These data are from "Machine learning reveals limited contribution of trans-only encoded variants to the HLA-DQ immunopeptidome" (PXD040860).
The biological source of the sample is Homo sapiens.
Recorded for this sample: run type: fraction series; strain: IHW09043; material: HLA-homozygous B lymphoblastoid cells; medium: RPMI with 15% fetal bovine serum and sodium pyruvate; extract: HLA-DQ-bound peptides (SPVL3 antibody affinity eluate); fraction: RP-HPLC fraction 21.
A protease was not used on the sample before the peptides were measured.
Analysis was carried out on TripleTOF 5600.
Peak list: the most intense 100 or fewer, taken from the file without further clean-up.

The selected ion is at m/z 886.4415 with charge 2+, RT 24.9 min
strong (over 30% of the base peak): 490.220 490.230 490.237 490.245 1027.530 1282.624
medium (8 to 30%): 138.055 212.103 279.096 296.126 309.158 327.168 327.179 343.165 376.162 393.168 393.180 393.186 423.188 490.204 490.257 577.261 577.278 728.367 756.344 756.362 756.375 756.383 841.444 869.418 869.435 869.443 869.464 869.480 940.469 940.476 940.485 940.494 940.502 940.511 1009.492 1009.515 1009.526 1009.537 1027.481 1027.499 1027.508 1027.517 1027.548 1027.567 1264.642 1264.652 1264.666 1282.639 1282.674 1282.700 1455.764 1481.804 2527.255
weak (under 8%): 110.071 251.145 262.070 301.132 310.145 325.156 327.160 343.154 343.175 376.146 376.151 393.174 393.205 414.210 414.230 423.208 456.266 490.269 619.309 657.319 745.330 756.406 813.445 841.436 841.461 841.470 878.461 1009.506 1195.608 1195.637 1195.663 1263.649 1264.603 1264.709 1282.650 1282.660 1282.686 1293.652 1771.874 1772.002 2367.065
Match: VDQIYHLASPASPPNY (prob. 99%)
Modified residues: none
Monoisotopic mass: 1770.8577 Da
Intensity explained: 26%
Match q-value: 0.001
Protein: UDP-glucuronic acid decarboxylase 1 (UXS1, Q8NBZ7)
Protein's organism: Homo sapiens
Assignments: 296.126 -> y2, 393.174 -> y3, 490.230 -> y4, 577.261 -> y5, 577.278 -> y11++, 343.165 -> b3, 619.309 -> b5, 756.362 -> b6, 869.443 -> b7, 940.485 -> b8, 1027.517 -> b9, 1195.608 -> b11, 1282.639 -> b12, 279.096 -> y2-NH3, 376.151 -> y3-NH3, 325.156 -> b3-H2O, 1009.506 -> b9-H2O, 1264.642 -> b12-H2O, 728.367 -> a6, 327.168 -> int(ASPA), 414.210 -> int(IYH), 110.071 -> imm H